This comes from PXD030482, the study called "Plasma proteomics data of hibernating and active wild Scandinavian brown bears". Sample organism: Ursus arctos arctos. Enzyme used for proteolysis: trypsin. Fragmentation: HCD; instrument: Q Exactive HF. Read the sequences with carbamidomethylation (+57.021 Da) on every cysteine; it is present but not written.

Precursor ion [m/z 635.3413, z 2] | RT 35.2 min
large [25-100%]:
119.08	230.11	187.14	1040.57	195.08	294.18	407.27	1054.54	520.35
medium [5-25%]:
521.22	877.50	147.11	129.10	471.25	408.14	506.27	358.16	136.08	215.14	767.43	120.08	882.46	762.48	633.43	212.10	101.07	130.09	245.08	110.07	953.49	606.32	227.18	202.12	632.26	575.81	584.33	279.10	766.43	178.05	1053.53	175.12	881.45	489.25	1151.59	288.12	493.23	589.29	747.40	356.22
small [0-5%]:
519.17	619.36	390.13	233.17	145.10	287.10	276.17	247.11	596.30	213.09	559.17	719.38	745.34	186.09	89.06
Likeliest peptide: TQYN(+0.98)EILLFK
Estimated confidence: 0.99
Monoisotopic mass: 1268.6653 Da
Matched intensity: 51%
Protein match: Pentraxin family member (CRP, A0A452R8V7)
Location: 75-84
Order not fixed by the main ion series: T1-Q2
Ion assignments:
230.11 → b(2)
1040.57 → y(8)
294.18 → y(2)
407.27 → y(3)
520.35 → y(4)
521.22 → internal YN(+0.98)EI
877.50 → y(7)
147.11 → y(1)
129.10 → y(1)-H2O
471.25 → internal N(+0.98)EIL
408.14 → internal YN(+0.98)E
358.16 → internal N(+0.98)EI
136.08 → imm Y
120.08 → imm F
762.48 → y(6)
633.43 → y(5)
212.10 → b(2)-H2O
101.07 → imm Q
130.09 → y(1)-NH3
202.12 → a(2)
575.81 → y(9)-H2O 2+
1151.59 → y(9)-NH3
356.22 → internal EIL
390.13 → internal YN(+0.98)E-H2O
276.17 → y(2)-H2O
213.09 → b(2)-NH3